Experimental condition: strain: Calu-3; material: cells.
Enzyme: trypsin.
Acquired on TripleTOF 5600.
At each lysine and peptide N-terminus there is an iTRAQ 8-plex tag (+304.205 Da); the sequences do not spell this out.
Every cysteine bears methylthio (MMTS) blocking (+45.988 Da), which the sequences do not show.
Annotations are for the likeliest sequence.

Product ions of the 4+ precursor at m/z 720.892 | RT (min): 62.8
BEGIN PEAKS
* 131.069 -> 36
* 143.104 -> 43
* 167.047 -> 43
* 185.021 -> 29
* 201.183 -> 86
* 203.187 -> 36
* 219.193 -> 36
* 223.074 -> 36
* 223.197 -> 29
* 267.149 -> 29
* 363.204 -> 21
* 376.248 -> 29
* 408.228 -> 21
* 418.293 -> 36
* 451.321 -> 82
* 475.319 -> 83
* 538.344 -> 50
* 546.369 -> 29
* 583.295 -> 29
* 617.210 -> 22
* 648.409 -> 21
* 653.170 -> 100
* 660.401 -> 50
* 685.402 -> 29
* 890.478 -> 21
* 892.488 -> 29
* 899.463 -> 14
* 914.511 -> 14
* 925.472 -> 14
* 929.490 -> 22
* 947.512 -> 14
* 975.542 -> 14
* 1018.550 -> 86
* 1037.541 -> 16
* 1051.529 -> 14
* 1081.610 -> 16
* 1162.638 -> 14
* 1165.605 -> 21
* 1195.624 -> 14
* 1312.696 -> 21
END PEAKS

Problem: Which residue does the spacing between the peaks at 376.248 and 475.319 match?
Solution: Difference 99.071, in line with valine (V) (residue mass 99.068).

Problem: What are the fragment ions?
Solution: 451.321 = y1 | 538.344 = y2 | 1195.624 = y8 | 376.248 = b1 | 475.319 = b2 | 660.401 = b4 | 890.478 = b6 | 947.512 = b7 | 1018.550 = b8 | 1165.605 = b9 | 1312.696 = b10 | 1037.541 = y16-H2O²⁺ | 929.490 = b7-H2O | 408.228 = internal-FFL

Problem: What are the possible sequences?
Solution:
- AVANETGAFFFLINGPEIM(+15.99)SK [99%]